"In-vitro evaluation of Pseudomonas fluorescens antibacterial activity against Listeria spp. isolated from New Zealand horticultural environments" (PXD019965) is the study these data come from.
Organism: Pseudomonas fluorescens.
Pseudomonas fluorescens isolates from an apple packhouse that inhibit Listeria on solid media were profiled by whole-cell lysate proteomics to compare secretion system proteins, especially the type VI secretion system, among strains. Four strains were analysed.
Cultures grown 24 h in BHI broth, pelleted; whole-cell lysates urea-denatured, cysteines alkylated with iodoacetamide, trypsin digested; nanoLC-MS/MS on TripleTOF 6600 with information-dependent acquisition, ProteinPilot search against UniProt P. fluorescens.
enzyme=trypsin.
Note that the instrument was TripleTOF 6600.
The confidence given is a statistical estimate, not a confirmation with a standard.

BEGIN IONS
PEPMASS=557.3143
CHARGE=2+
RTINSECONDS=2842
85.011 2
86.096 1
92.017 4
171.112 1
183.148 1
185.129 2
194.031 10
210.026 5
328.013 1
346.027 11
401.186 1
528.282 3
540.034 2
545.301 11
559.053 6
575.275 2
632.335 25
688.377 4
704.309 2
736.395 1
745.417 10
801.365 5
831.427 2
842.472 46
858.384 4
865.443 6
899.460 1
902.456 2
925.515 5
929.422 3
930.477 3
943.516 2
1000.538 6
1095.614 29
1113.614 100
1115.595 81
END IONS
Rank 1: IGTPLSPTATR [confident]
PTMs: none
Chemical formula: C48H84N14O16
Theoretical neutral mass: 1112.6190 Da
Error: -4.4 ppm
Bonds covered: 6 of 10
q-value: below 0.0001
Protein: Formate-dependent phosphoribosylglycinamide formyltransferase (purT, Q3KHJ9)
Protein positions: 4-14
Protein's organism: Pseudomonas fluorescens
Precursor neutral mass: 1112.614 Da
Ion assignments:
86.096: L/I immonium
171.112: b2
545.301: y5
632.335: y6
745.417: y7
842.472: y8
925.515: y9-18
943.516: y9
1000.538: y10